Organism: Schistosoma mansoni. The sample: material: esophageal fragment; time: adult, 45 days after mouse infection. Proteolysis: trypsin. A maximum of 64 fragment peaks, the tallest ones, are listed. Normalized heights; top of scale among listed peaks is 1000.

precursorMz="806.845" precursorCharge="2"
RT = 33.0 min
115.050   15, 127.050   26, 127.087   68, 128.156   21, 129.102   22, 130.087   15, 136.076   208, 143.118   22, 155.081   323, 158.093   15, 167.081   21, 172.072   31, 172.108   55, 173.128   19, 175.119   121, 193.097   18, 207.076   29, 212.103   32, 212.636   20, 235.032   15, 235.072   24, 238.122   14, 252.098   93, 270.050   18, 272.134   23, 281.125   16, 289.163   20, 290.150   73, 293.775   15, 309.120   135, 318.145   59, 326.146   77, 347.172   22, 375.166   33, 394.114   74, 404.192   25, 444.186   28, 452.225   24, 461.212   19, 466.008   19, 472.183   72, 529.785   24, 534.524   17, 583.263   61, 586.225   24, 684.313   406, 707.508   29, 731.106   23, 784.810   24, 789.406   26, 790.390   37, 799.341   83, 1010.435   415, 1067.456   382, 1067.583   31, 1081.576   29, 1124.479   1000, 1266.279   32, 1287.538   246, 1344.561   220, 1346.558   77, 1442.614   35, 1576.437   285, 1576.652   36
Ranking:
#1 GNPGYGGPNDTMYNR: firm, 98%
Elemental formula: C67H97N21O24S | Source protein: Uncharacterized protein (A0A5K4FCX7) | Protein's organism: Schistosoma mansoni
Fragment assignments: y1 = 175.119 | y2 = 289.163 | y3 = 452.225 | y4 = 583.263 | y5 = 684.313 | y6 = 799.341 | y8 = 1010.435 | y9 = 1067.456 | y10 = 1124.479 | y11 = 1287.538 | y12 = 1344.561 | b2 = 172.072 | b4 = 326.146 | y1-NH3 = 158.093 | y2-NH3 = 272.134 | b3-NH3 = 252.098 | b4-NH3 = 309.120 | b5-NH3 = 472.183 | b7-NH3 = 586.225 | int. GG = 115.050 | int. PG-CO = 127.087 | int. PG = 155.081 | int. NP = 212.103 | int. PGY = 318.145 | int. PGYG = 375.166 | Imm-Y = 136.076